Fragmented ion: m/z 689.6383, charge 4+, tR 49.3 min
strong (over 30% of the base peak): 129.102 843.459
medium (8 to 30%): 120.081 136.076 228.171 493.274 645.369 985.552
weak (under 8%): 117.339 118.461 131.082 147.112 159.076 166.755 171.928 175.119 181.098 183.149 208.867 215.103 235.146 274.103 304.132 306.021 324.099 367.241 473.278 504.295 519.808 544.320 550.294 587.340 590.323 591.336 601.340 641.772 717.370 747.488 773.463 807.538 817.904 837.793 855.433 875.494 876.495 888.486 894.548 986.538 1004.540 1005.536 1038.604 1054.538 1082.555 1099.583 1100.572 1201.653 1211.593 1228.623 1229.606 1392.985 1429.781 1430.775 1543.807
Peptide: VKPIRPIGIFSGYVENPDKTAANIR
Match probability: 90%
Theoretical neutral mass: 2754.5181 Da
Error: +2.2 ppm
Explained intensity: 38%
Cleavages seen: 11 of 24
Stretches of unproven order: V1-K2, P3-F10, S11-V14, A22-I24
Annotated peaks:
  843.46 y23 3+
  136.08 Y immonium
  985.55 y9
  120.08 F immonium
  493.27 y9 2+
  645.37 y6
  228.17 b2
  817.90 y15 2+
  550.29 y10 2+
  175.12 y1
  1099.58 y10
  1211.59 y11-NH3
  544.32 y5
  773.46 y7
  1082.56 y10-NH3
  888.49 y8
  473.28 y4
  1228.62 y11

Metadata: The biological source of the sample is Homo sapiens. Conditions of this sample: run type: fraction series; material: kidney cortex biopsy, pooled; fraction: gel slice 12. Digestion enzyme: trypsin. Instrument: Q Exactive HF.